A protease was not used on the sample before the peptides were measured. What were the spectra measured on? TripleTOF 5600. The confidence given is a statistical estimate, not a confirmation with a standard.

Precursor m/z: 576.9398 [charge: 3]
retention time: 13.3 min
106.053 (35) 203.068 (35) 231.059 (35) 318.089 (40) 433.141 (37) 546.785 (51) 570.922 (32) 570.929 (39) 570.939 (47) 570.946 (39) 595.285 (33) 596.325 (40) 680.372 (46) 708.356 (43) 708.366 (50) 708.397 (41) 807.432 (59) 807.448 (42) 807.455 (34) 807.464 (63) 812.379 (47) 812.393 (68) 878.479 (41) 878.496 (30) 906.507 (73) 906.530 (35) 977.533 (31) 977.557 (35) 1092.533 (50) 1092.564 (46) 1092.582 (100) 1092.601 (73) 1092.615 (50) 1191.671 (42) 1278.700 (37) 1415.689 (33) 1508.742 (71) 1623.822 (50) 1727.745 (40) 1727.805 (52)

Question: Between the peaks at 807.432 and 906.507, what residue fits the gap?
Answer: The match is valine (V): gap 99.075, residue mass 99.068.

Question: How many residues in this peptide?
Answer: Number of residues: 16.

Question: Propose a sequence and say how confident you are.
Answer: VDKDHLVVADVSDDDS, 0.99

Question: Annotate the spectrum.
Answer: {"106.05": "y1", "203.07": "y2-18", "318.09": "y3-18", "546.79": "b10^2+", "570.93": "prec-18^3+", "595.29": "b5", "596.33": "b11^2+", "680.37": "a6", "708.37": "b6", "807.43": "b7", "812.38": "b15^2+", "906.51": "b8", "977.53": "b9", "1092.56": "b10", "1191.67": "b11", "1278.70": "b12", "1508.74": "b14"}

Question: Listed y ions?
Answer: y1.

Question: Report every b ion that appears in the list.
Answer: b5, b6, b7, b8, b9, b10, b11, b12, b14 and b15.

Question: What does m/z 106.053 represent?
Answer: Ion: y1. m/z: 106.053. Corresponds to the last residue (S), charge 1+.

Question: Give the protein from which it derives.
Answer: Neuronal cell adhesion molecule (NRCAM, Q92823), residues 596 to 611.